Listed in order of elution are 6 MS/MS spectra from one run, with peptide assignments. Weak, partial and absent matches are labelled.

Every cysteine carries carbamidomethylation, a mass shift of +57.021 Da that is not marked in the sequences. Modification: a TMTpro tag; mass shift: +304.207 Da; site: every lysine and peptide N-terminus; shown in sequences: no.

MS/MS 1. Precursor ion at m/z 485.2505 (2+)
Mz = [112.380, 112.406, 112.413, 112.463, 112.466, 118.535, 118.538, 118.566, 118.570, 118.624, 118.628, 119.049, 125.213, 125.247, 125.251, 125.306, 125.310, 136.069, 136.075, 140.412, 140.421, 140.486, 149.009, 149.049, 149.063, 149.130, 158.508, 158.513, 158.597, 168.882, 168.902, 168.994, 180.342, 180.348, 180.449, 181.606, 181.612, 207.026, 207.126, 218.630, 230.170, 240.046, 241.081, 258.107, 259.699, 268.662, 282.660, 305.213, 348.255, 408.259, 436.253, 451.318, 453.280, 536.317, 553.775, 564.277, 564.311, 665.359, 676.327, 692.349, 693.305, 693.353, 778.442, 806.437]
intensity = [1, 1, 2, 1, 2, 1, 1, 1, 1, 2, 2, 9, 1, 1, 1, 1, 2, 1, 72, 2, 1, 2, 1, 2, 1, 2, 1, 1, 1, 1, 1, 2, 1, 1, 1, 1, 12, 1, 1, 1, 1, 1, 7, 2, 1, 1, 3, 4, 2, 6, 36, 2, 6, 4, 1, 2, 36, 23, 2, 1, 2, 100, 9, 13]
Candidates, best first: unknown

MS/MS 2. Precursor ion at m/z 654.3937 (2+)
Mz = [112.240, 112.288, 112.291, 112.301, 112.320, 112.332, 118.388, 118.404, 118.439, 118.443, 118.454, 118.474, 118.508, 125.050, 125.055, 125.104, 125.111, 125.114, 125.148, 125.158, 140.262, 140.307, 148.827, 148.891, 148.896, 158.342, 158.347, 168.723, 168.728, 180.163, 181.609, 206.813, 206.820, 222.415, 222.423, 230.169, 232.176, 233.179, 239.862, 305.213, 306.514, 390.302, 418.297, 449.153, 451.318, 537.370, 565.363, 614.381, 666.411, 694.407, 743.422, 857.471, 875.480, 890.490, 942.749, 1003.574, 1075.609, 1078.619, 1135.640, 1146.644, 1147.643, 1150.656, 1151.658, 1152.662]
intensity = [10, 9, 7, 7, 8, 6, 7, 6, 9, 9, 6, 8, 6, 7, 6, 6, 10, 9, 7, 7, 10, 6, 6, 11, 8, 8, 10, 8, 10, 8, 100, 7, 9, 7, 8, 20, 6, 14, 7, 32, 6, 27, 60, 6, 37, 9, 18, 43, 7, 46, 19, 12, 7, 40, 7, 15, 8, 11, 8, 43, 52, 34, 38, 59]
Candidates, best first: no confident match

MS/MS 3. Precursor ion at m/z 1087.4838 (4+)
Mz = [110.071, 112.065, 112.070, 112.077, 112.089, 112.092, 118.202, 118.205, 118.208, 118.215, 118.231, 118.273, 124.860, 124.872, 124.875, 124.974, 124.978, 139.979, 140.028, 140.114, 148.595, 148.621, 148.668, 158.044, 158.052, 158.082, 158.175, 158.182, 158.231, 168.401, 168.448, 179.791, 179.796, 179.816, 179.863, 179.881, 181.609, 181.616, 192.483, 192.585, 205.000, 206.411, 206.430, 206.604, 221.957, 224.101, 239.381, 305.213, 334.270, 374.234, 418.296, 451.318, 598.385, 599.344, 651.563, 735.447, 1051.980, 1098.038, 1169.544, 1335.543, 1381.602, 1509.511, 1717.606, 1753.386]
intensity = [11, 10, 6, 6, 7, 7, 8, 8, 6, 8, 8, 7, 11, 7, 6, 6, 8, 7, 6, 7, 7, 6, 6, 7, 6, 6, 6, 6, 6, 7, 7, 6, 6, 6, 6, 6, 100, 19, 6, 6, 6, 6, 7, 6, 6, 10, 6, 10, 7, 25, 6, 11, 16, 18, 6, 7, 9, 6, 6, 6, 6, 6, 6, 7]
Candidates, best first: not identified

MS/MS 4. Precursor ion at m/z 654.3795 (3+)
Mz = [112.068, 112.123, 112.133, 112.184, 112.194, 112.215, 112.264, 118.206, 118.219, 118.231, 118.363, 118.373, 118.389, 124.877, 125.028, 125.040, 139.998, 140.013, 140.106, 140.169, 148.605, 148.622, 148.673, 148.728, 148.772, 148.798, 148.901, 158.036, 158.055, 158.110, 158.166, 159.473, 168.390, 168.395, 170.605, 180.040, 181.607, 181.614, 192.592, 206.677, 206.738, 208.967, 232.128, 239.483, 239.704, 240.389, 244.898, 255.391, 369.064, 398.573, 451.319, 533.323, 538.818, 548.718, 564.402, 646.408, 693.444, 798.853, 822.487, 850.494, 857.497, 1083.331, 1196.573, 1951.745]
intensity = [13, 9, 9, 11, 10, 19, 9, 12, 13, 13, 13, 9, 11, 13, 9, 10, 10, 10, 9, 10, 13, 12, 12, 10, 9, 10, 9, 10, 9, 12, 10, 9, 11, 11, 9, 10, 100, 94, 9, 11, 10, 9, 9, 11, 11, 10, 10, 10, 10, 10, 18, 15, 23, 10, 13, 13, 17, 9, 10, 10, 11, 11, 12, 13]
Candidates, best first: none found

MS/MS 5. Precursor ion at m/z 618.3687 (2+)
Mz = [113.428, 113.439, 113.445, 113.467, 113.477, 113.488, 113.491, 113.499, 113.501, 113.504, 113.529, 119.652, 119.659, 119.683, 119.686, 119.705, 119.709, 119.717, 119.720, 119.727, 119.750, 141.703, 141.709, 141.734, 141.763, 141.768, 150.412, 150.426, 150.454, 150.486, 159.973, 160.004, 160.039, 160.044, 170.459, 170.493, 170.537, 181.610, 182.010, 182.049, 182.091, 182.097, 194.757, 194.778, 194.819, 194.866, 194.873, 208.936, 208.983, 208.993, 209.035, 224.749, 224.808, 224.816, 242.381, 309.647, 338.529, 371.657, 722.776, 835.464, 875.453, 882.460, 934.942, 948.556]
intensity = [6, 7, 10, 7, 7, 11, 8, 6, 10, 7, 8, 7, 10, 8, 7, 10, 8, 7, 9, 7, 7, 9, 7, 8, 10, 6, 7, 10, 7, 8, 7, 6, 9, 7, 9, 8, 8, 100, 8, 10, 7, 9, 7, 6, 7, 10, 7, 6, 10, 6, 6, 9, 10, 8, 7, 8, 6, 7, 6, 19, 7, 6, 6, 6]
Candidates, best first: no reliable match

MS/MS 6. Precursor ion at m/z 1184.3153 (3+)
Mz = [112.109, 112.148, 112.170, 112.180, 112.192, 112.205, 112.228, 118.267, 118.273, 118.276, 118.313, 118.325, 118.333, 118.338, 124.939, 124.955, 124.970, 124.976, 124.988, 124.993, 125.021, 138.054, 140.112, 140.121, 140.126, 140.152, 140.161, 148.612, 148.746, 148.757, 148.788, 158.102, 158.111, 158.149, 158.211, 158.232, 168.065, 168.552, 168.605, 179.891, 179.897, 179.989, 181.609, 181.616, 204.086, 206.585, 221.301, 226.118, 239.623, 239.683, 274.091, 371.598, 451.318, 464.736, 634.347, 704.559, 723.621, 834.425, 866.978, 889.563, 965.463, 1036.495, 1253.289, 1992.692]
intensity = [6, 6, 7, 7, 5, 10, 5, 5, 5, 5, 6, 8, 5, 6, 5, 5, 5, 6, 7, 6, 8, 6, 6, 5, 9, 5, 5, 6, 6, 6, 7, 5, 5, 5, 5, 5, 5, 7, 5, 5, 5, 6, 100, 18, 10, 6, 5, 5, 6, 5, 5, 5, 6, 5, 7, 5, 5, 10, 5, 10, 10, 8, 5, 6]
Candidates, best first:
  GGTNAEMAPQIDYTVMVFKPIVEK (0.80)
  anything else (0.20)
Peak annotations: 451.318 is y1 | 634.347 is b4 | 834.425 is b6 | 889.563 is y5 | 965.463 is b7 | 1036.495 is b8

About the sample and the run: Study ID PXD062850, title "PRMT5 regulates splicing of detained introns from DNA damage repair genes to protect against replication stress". The biological material was derived from Homo sapiens. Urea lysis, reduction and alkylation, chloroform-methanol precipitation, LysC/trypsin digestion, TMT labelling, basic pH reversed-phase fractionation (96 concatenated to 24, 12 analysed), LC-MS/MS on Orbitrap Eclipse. Conditions of this sample: material: Merkel cell carcinoma cells. Digestion: trypsin. The instrument in this experiment was Orbitrap Eclipse; ions were fragmented by HCD.